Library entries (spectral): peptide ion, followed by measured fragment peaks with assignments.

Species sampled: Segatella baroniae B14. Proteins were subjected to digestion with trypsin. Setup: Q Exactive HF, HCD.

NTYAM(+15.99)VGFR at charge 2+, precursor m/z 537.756
84.05: 19%, 84.08: 8%, 86.10: 37%, 87.06: 19% a1+, 88.04: 19%,
101.07: 8%, 110.07: 13%, 111.06: 7%, 115.05: 11%, 120.08: 6% imm. F,
126.06: 9%, 129.07: 28%, 129.10: 13%, 130.09: 5%, 136.08: 89% imm. Y,
143.08: 42%, 147.11: 12%, 153.07: 6%, 157.06: 15%, 159.11: 8%,
170.09: 10%, 171.08: 44%, 173.13: 9%, 174.09: 6%, 175.12: 25% y1+,
182.13: 11%, 183.11: 17%, 185.06: 14%, 187.11: 6%, 188.10: 73% a2+,
198.09: 26% b2-H2O+, 199.07: 6% b2-NH3+, 200.14: 17%, 202.08: 49%, 207.11: 11%,
216.10: 52% b2+, 219.11: 6%, 226.12: 10%, 235.11: 5%, 237.12: 29%,
240.10: 6%, 244.13: 8%, 247.11: 13%, 249.16: 6%, 254.08: 6%,
260.20: 9%, 261.16: 17%, 265.12: 7%, 271.10: 47%, 272.08: 6%,
275.10: 6%, 289.11: 22%, 297.16: 11%, 299.06: 7%, 303.15: 11%,
315.17: 14%, 317.12: 5%, 318.15: 6% internal AM(+15.99)V, 322.19: 6% y2+, 325.15: 11%,
331.23: 8%, 333.16: 13%, 334.14: 18%, 335.14: 6%, 342.18: 5%,
343.16: 21%, 361.15: 16% b3-H2O+, 362.14: 7% b3-NH3+, 362.18: 6% y3-NH3+, 370.17: 13%,
379.16: 7% b3+, 379.21: 46% y3+, 410.24: 7%, 424.21: 6%, 428.25: 14%,
432.28: 11%, 474.24: 11%, 478.28: 42% y4+, 503.32: 12%, 506.24: 9%,
528.75: 5% prec-H2O++, 529.25: 10%, 534.22: 7%, 561.31: 31% y5-CH4SO+, 574.35: 40%,
605.33: 6%, 625.31: 37% y5+, 631.25: 5%, 632.35: 100% y6-CH4SO+, 648.27: 10%,
687.44: 62%, 696.35: 81% y6+, 786.51: 12%, 795.42: 85% y7-CH4SO+, 816.48: 6%,
848.39: 13%, 859.41: 48% y7+, 873.54: 21%, 906.45: 9%, 970.45: 9%
How sure: near certain, 99%

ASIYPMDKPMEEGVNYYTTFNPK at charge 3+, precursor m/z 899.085
193.10: 9%, 201.11: 10% internal PM-CO, 218.15: 12%, 226.12: 12%, 226.15: 12% y2-H2O+,
229.10: 8% internal PM, 244.13: 13% internal DK, 244.17: 41% y2+, 249.16: 12%, 250.12: 11%,
254.15: 100% b3-H2O+, 272.16: 26% b3+, 296.09: 8%, 313.11: 15%, 331.23: 12%,
341.18: 13% y3-NH3+, 344.13: 28% internal PMD, 358.14: 8% internal PME, 358.21: 28% y3+, 375.23: 8%,
382.21: 8%, 407.23: 15% a4+, 410.21: 8%, 425.13: 11%, 427.23: 10%,
430.30: 11%, 435.23: 10% b4+, 442.16: 29%, 472.22: 44% internal PMDK, 489.28: 13%,
495.29: 9%, 505.28: 15% y4+, 507.19: 7% internal YPMD, 523.29: 7%, 540.32: 7%,
555.24: 7%, 606.33: 24% y5+, 615.28: 10%, 635.28: 12%, 643.28: 7% internal PMEEGV,
696.29: 7%, 700.31: 10% internal PMDKPM, 707.37: 64% y6+, 717.34: 10%, 788.37: 7%,
829.36: 17%, 844.47: 9%, 857.51: 11%, 858.52: 12%, 870.44: 71% y7+,
889.97: 7%, 890.48: 11%, 890.96: 8%, 895.41: 7% y15++, 958.50: 20%,
959.46: 16% y16++, 971.61: 9%, 988.49: 18%, 1015.42: 32%, 1016.96: 7% y17++,
1017.45: 10%, 1026.52: 23%, 1033.50: 41% y8+, 1082.49: 7% y18++, 1084.65: 7%,
1085.65: 17%, 1087.53: 11%, 1114.49: 29%, 1115.47: 11%, 1121.46: 7%,
1122.03: 8%, 1122.50: 22% y19-NH3++, 1128.61: 24%, 1130.57: 8%, 1131.02: 64% y19++,
1144.58: 30%, 1147.54: 64% y9+, 1178.48: 9%, 1212.53: 15%, 1213.56: 7%,
1213.68: 8%, 1226.63: 21%, 1228.52: 21%, 1243.64: 39%, 1246.60: 8% y10+,
1257.66: 30%, 1303.63: 21% y11+, 1325.70: 7%, 1342.74: 8%, 1356.73: 10%,
1370.75: 9%, 1391.59: 14%, 1426.75: 16%, 1429.77: 13%, 1432.67: 14% y12+,
1449.64: 12% b13+, 1561.72: 8% y13+, 1772.79: 12% y15-NH3+, 1773.77: 8%, 1789.82: 56% y15+
How sure: near certain, 99%

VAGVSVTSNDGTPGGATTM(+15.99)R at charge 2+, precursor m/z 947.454
171.11: 4% b2+, 175.12: 4% y1+, 199.14: 2%, 223.15: 5%, 228.13: 14% b3+,
244.13: 4% internal GVS, 251.15: 13%, 270.14: 2%, 297.16: 8%, 299.21: 11% a4+,
315.17: 3% internal AGVS, 325.19: 2%, 327.20: 5% b4+, 339.20: 3%, 350.22: 6%,
364.24: 5%, 368.23: 3%, 369.21: 3%, 378.21: 3%, 380.19: 5%,
386.24: 2% a5+, 396.22: 19% b5-H2O+, 414.24: 7% b5+, 421.29: 15%, 423.20: 2% y3+,
449.29: 35%, 463.30: 6%, 475.31: 2%, 479.26: 3%, 493.28: 3%,
494.23: 4%, 495.29: 3% b6-H2O+, 497.27: 4%, 503.28: 4%, 513.31: 2% b6+,
524.25: 4% y4+, 534.38: 12%, 562.37: 35%, 565.27: 11%, 578.33: 3%,
584.30: 3%, 592.34: 4%, 607.32: 3%, 608.31: 5%, 619.29: 3%,
636.31: 18%, 652.31: 2% y6+, 663.42: 4%, 678.36: 11%, 691.41: 24%,
697.39: 3%, 709.33: 3% y7+, 721.40: 3%, 732.35: 2%, 735.38: 7%,
742.38: 32% y8-CH4SO+, 749.39: 14%, 760.42: 3%, 777.44: 9%, 787.43: 2%,
788.41: 3%, 805.46: 29%, 806.38: 55% y8+, 817.42: 3%, 820.47: 3%,
831.46: 5%, 834.45: 12%, 843.42: 3%, 848.48: 26%, 858.49: 4%,
859.46: 8%, 876.49: 100%, 900.45: 10% y10-CH4SO+, 902.51: 9%, 907.43: 4% y9+,
919.54: 14%, 929.51: 8%, 930.51: 15%, 937.96: 3%, 938.45: 4% prec-H2O++,
964.45: 17% y10+, 1015.48: 6% y11-CH4SO+, 1079.48: 9% y11+, 1125.64: 3%, 1129.52: 6% y12-CH4SO+,
1193.52: 10% y12+, 1216.55: 14% y13-CH4SO+, 1262.54: 2% y13-H2O+, 1280.55: 19% y13+, 1299.59: 3%,
1300.59: 3%, 1317.60: 25% y14-CH4SO+, 1363.59: 3% y14-H2O+, 1381.60: 30% y14+, 1416.66: 5%,
1480.69: 6%, 1503.70: 12% y16-CH4SO+, 1550.68: 2% y16-NH3+, 1567.70: 13% y16+, 1667.78: 3%
How sure: near certain, 99%